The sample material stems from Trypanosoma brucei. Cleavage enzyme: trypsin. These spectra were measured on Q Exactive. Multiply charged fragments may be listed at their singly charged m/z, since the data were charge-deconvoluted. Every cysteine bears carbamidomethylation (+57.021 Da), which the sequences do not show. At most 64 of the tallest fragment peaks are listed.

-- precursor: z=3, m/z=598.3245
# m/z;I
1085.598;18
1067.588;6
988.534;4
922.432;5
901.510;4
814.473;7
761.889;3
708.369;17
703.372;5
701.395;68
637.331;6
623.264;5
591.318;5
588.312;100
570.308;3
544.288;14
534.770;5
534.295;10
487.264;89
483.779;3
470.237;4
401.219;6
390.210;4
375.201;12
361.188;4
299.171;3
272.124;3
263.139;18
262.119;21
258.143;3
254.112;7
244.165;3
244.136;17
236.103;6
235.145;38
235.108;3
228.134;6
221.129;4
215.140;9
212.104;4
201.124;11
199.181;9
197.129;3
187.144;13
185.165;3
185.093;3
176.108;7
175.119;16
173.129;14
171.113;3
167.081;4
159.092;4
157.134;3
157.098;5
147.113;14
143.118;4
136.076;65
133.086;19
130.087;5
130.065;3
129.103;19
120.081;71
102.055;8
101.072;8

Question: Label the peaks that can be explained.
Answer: 175.119: y1 +R, 390.210: y3 +NT, 487.264: y4 +P, 244.136: y4^2, 588.312: y5 +T, 701.395: y6 +L, 814.473: y7 +L, 901.510: y8 +S, 988.534: y9 +S, 1085.598: y10 +P, 263.139: b2 +YV, 637.331: b5 +FNL, 708.369: b6 +A, 470.237: y4-NH3, 1067.588: y10-H2O, 534.295: y10-H2O^2, 235.145: a2, 157.098: int. PS-CO, 167.081: int. PS-H2O, 173.129: int. SL-CO, 185.093: int. PS, 187.144: int. LT-CO, 197.129: int. LT-H2O, 201.124: int. SL, 212.104: int. PN, 215.140: int. LT, 228.134: int. NL, 254.112: int. PSS-H2O, 262.119: int. FN, 272.124: int. PSS, 299.171: int. NLA, 361.188: int. VFN, 375.201: int. FNL, 120.081: imm. F, 136.076: imm. Y

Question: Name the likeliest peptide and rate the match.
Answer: YVFNLAPSSLLTPNTR
Confidence in the match: near certain

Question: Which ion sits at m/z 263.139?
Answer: Ion: b2. m/z: 263.139. Corresponds to the first 2 residues (YV), charge 1+.

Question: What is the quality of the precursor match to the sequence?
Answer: Calc. m/z 598.3246, error -0.1 ppm.